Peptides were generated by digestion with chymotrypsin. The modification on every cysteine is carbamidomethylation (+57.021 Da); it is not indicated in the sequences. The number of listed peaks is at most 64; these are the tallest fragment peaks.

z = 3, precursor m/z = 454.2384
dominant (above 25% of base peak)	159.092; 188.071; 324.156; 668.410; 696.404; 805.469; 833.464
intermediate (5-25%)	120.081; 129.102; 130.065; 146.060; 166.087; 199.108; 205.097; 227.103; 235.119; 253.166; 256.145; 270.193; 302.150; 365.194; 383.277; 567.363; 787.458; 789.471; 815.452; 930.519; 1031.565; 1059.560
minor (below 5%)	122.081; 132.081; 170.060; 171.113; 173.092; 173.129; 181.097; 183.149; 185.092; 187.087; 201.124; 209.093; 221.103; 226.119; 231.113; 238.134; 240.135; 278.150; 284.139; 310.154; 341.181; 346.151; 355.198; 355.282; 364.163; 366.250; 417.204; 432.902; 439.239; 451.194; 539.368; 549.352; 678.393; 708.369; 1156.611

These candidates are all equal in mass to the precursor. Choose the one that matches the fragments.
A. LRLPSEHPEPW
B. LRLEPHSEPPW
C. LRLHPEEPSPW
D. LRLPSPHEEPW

Answer: A, LRLPSEHPEPW.

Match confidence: almost certain
Fragment matches:
159.092: imm(W)
185.092: internal PS
187.087: y1-H2O+
199.108: internal PE-CO
205.097: y1+
209.093: internal PE-H2O
227.103: internal PE
235.119: internal HP
253.166: b2-NH3+
270.193: b2+
284.139: y2-H2O+
302.150: y2+
324.156: internal PEP
346.151: internal EHP-H2O
355.282: a3+
364.163: internal EHP
366.250: b3-NH3+
383.277: b3+
451.194: internal PSEH
539.368: a5+
549.352: b5-H2O+
567.363: b5+
668.410: a6+
678.393: b6-H2O+
696.404: b6+
805.469: a7+
815.452: b7-H2O+
833.464: b7+
930.519: b8+
1031.565: a9+
1059.560: b9+
1156.611: b10+